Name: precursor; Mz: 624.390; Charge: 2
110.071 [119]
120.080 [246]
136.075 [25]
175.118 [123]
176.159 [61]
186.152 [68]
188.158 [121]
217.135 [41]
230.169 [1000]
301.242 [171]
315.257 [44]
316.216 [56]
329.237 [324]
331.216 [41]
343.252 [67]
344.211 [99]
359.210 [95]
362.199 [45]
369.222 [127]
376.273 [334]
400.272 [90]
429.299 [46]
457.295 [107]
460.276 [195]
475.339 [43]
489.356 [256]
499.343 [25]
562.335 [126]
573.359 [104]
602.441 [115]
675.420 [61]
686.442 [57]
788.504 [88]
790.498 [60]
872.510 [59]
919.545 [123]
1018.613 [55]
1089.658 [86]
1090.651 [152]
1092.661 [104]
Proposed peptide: (tmt)-VMLIGEK(tmt)
Chance of being right: 0.99
PTMs: a TMT 6/10/11-plex tag on the N-terminus and a TMT 6/10/11-plex tag on K7
Bonds covered: 5 of 6
Annotation:
376.273 y1
562.335 y3
675.420 y4
788.504 y5
919.545 y6
329.237 b1
460.276 b2
573.359 b3
686.442 b4
872.510 b6
301.242 a1
230.169 whole tag

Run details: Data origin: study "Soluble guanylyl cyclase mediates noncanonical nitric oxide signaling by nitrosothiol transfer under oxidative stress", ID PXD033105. Species listed for the study: Mus musculus and Rattus norvegicus. The digest was prepared with trypsin. The peptides were measured on Q Exactive HF.